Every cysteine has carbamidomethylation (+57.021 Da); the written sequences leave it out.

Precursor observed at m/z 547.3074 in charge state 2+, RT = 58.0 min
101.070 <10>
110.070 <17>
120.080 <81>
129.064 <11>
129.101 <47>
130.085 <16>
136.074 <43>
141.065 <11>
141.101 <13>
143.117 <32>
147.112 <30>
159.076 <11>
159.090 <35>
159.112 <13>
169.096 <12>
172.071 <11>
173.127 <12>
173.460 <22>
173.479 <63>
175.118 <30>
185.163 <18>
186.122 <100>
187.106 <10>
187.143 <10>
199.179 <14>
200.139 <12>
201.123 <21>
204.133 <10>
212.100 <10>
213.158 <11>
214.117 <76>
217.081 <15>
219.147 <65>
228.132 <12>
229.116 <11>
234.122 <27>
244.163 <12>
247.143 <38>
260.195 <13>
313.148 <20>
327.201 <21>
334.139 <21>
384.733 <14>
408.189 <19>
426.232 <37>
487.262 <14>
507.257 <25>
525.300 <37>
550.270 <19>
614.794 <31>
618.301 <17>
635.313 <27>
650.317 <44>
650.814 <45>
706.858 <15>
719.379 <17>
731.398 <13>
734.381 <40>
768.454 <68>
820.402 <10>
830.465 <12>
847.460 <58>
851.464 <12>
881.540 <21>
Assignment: VFLVQVCTK (confident)
Mods: only the fixed ones; Share of listed intensity explained: 29%; Backbone bonds with an ion: 6 of 8; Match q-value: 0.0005; Protein match: Polyamine deacetylase HDAC10 (H4Q32_018711, A0ABQ8LCZ0); Position in protein: 435-443; Taxon: Labeo rohita; Neutral mass: 1092.600 Da; Stretches of unproven order: V1-F2, C7-T8
Fragment annotation: 101.070 immonium Q | 120.080 immonium F | 129.101 y(1)-H2O+ | 130.085 y(1)-NH3+ | 147.112 y(1)+ | 219.147 a(2)+ | 247.143 b(2)+ | 327.201 int VQV | 408.189 y(3)+ | 507.257 y(4)+ | 635.313 y(5)+ | 734.381 y(6)+ | 847.460 y(7)+

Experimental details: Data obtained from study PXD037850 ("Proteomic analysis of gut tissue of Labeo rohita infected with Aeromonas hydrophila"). The analysed material came from Labeo rohita. Conditions of this sample: material: intestine tissue; treatment: vehicle (PBS injection); time: 48 hours post infection. Protease used: trypsin. Instrument = Orbitrap Fusion; fragmentation = HCD.